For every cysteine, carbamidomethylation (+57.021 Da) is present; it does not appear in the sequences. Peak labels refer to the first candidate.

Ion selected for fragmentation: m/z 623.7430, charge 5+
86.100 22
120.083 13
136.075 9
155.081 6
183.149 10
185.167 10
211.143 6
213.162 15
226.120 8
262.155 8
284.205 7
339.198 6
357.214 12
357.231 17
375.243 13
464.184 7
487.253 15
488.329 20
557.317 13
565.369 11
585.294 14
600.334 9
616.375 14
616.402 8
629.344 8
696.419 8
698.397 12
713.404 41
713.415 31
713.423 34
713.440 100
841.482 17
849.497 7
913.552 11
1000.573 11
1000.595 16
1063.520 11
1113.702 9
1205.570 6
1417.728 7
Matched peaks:
120.08 imm F
136.08 imm Y
185.17 a2
213.16 b2
262.16 y2
357.21 y6^2
357.23 y3-18
487.25 internal-PLFE
565.37 b6
600.33 internal-PLFEL
616.38 y5
713.42 y6
841.48 b8
849.50 y16^2
913.55 y8
1000.57 y9
1417.73 b13
Possible peptides:
  LVAAPLFELYDNAPGYGPIISSLPQLLSR (very likely, 90%)
Modified residues: none
Formula: C146H228N34O41
Calculated mass: 3113.6801 Da
Explained intensity: 37%
Bond coverage: 9 of 28
Protein's organism: Homo sapiens
Measured neutral mass: 3113.679 Da
Residues the ladder does not order: L1-V2, A3-L6, F7-E8, L9-A13, P14-I20, S22-L23, Q25-L27, S28-R29

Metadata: The sample analysed here came from Homo sapiens. Shotgun proteome profiling of a human induced pluripotent stem cell line using a long monolithic silica C18 column without prefractionation. Replicate injections were measured to build a protein database; no experimental comparison is designed. Proteolysis: trypsin. MS used: TripleTOF 5600.